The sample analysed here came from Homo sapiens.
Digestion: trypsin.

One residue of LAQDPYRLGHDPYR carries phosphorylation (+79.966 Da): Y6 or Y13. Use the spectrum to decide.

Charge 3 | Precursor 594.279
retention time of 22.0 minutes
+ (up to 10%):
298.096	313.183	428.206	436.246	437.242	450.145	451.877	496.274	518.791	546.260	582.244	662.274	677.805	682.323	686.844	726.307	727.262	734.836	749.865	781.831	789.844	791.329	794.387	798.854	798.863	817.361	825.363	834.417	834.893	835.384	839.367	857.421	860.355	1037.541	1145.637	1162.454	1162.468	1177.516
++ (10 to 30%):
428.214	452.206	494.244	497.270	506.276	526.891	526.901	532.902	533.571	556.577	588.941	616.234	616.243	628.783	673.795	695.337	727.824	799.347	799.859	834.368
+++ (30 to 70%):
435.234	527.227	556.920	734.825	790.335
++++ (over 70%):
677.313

The site is Y6, and the peptide is written LAQDPY[Phospho]RLGHDPYR. The ion evidence from y3 at 435.234, b11(2+) at 673.795 and y7 at 857.421 matches a modified Y6 and not a modification on Y13.

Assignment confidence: firm
Ion assignments:
- b3, 313.183
- b4, 428.214
- y3, 435.234
- y12(3+), 532.902
- y9(2+), 628.783
- b11(2+), 673.795
- y10(2+), 677.313
- y11-NH3(2+), 726.307
- y11(2+), 734.825
- y12-H2O(2+), 789.844
- y12-NH3(2+), 790.335
- y12(2+), 798.854
- y13-H2O(2+), 825.363
- y13(2+), 834.368
- y7, 857.421